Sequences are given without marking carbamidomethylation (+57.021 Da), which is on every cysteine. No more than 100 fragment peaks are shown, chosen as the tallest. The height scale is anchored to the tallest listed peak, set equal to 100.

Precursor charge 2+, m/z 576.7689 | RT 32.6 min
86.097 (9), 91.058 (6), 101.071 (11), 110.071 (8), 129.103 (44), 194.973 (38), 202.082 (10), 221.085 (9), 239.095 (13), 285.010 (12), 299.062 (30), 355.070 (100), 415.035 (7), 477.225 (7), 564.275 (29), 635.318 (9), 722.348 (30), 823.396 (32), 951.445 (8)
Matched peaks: y4 564.275 | y5 +A 635.318 | y6 +S 722.348 | y7 +T 823.396 | y8 +Q 951.445 | b2 +SN 202.082 | immonium Q 101.071
Matches: {"SNQTSAPEYR": "99%"}
PTMs: none
Calculated mass: 1151.5207 Da
Precursor mass error: +2.2 ppm
Cleavages seen: 5 of 9
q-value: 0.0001

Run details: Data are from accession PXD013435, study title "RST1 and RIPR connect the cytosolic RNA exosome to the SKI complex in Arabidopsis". Biological source: Arabidopsis thaliana. Sample details: strain: Col-0; material: flower buds. Digested with trypsin. Instrument used: Q Exactive.